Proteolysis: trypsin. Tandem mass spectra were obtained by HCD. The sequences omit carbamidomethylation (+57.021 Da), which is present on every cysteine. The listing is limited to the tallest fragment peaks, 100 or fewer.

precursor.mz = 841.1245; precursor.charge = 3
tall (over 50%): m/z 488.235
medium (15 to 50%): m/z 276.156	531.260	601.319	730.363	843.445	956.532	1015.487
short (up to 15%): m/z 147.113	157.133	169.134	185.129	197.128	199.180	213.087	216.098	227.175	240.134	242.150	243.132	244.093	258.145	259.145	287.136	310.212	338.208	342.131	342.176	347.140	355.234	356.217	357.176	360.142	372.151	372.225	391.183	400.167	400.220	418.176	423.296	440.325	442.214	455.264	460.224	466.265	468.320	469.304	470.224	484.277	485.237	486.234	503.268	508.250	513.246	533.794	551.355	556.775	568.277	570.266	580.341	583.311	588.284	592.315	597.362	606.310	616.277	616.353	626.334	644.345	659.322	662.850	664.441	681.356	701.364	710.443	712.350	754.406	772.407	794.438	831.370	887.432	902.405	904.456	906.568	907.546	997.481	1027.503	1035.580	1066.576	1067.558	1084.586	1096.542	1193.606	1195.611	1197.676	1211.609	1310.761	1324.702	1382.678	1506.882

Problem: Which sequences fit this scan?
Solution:
* IASGAMLGADQPVILQLLEIPDEK | high

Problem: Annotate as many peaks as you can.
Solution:
y1	147.113
y2	276.156
y3	391.183
y4	488.235
y5	601.319
y6	730.363
y7	843.445
y8	956.532
y9	1084.586
y10	1197.676
y11	1310.761
y13	1506.882
b2	185.129
b5	400.220
b6	531.260
b7	644.345
b8	701.364
b9	772.407
b10	887.432
b11	1015.487
b13	1211.609
b14	1324.702
y2-H2O	258.145
y4-H2O	470.224
y5-H2O	583.311
y6-H2O	712.350
y6-NH3++	357.176
y9-H2O	1066.576
y9-NH3	1067.558
y9-H2O++	533.794
b6-H2O	513.246
b7-H2O	626.334
b11-H2O	997.481
b13-H2O	1193.606
a2	157.133
a5	372.225
a6	503.268
a7	616.353
int PV-CO	169.134
int PV	197.128
int IL-CO	199.180
int PD	213.087
int ASG	216.098
int IL	227.175
int LQ	242.150
int LE	243.132
int DQ	244.093
int ASGA	287.136
int PVI	310.212
int LLE-H2O	338.208
int PDE	342.131
int SGAM	347.140
int ILQ	355.234
int LLE	356.217
int GADQ	372.151
int PVIL	423.296
int ILQL	468.320
int LLEI	469.304
int QLLE	484.277
int PVILQ	551.355
int PVILQL	664.441

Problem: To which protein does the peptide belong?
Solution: Malate dehydrogenase (mdh, P61973, Bdellovibrio bacteriovorus), residues 24 to 47.

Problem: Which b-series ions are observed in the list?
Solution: b2, b5, b6, b7, b8, b9, b10, b11, b13 and b14.

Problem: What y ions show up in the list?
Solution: y1, y2, y3, y4, y5, y6, y7, y8, y9, y10, y11 and y13.